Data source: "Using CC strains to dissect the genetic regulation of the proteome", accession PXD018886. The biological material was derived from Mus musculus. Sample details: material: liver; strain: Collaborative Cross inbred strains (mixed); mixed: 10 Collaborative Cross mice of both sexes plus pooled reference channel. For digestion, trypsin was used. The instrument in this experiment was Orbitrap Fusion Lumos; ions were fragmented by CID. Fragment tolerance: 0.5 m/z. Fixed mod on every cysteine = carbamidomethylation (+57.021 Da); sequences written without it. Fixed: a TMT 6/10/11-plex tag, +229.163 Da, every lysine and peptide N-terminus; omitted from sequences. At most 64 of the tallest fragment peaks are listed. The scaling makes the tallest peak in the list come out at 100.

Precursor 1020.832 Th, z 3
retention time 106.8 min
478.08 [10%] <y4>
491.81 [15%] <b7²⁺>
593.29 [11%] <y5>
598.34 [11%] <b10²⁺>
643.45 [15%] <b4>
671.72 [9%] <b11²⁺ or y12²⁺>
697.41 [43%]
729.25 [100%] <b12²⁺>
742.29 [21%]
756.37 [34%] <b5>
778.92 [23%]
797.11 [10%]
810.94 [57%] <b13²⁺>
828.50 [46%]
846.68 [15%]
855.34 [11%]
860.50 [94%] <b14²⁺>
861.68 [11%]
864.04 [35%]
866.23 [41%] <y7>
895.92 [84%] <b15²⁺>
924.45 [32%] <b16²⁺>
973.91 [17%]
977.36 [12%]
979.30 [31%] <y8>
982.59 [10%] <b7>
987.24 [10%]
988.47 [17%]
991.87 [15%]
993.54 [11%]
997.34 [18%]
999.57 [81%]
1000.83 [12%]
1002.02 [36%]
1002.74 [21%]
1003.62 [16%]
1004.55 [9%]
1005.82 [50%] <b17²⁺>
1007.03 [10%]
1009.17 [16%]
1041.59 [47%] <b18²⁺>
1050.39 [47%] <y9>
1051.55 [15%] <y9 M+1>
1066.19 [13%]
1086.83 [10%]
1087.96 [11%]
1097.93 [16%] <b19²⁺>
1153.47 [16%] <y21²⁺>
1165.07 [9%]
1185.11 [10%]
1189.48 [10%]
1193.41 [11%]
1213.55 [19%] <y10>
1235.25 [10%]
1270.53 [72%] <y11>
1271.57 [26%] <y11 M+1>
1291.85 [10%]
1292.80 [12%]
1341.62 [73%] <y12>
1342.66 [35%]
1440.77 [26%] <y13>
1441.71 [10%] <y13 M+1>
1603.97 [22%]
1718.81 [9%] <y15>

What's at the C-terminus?
R, that is, arginine.

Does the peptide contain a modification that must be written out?
Yes. What should be reported: oxidation on M11.

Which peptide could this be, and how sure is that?
RGEAIPEAAAM[+15.9949]DYVAGYALCLDMTAR
Confidence: 99%

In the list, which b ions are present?
b4, b5, b7, b10, b12, b13, b14, b15, b16, b17, b18 and b19.

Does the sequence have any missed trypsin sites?
1 missed: after R1.